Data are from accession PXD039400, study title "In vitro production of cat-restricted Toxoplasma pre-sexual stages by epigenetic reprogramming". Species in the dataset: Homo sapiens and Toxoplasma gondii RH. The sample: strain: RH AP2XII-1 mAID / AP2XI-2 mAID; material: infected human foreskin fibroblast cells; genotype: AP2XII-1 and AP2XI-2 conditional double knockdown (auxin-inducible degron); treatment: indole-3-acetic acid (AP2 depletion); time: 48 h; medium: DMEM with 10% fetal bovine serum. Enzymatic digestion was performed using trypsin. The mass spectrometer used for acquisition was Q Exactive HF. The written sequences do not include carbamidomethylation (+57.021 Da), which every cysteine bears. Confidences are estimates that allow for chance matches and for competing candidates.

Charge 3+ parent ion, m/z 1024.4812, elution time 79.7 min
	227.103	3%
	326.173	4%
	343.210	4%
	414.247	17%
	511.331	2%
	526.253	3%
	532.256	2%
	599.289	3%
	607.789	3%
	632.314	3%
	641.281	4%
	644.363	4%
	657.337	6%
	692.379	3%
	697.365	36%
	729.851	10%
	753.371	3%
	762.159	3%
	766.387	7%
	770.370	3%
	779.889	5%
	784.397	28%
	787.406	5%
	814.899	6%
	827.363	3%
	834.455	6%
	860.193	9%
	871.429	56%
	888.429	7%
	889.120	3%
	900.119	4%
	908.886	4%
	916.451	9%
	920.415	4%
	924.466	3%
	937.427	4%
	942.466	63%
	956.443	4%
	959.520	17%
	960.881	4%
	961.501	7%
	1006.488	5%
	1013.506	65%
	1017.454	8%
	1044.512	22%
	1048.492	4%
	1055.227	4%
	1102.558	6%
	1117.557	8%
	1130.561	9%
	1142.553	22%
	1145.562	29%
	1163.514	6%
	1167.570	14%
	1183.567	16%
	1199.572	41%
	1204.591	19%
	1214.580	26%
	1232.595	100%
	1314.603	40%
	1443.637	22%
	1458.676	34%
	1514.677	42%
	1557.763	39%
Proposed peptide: RPGFSLEEQTSPEVAEDGEAASSPADAPAR
Match confidence: 99%
Alternatives: none in contention
Modifications: none
Molecular formula: C128H199N37O51
Matched intensity: 81%
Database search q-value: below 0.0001
Measured neutral mass: 3070.422 Da
Order not shown by the fragments: R1-E7, P12-E13, P24-D26, P28-R30
Fragment ions:
1232.60,b11
1013.51,y11
942.47,y10
871.43,y9
1514.68,y16
1199.57,y13
1314.60,y14
1557.76,b14
697.37,y7
1458.68,b13
1145.56,b10
784.40,y8
1214.58,b11-H2O
1142.55,y12
1443.64,y15
1044.51,b9
1204.59,a11
414.25,y4
729.85,b13++
916.45,b8
766.39,y8-H2O
814.90,b15++
787.41,b7
641.28,internal PEVAED
956.44,b18-H2O++
343.21,y3
920.42,y19++
326.17,internal PEV
607.79,b11-H2O++
924.47,y10-H2O
227.10,internal PE
526.25,internal PEVAE